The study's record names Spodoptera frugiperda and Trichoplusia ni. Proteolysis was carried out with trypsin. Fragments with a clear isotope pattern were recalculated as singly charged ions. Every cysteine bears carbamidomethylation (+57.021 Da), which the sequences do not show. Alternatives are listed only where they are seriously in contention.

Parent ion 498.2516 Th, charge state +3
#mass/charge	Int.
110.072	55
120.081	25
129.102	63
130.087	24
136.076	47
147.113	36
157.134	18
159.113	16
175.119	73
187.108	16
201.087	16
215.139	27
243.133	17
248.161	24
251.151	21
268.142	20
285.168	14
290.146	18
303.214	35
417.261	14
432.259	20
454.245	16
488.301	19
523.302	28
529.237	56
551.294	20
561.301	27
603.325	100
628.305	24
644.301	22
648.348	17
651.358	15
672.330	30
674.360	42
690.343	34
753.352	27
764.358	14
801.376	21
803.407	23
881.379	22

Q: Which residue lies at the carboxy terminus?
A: R, that is, arginine.

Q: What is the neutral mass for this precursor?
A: First m/z − 1.00728, then × 3: 1491.733 Da.

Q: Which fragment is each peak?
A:
120.081 F immonium
175.119 y1
201.087 int. AE
303.214 y2
417.261 b3
432.259 y3
488.301 b4
561.301 y4
603.325 b5
672.330 y5-H2O
674.360 b6
690.343 y5
801.376 y6-H2O
803.407 b7

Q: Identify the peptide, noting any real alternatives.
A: RLFADAEEEEKR
Match confidence: near certain, 99%
Runners-up: none

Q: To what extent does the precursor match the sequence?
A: Since the calculated m/z is 498.2512, the error works out to +0.8 ppm.

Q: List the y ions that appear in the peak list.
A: y1, y2, y3, y4 and y5.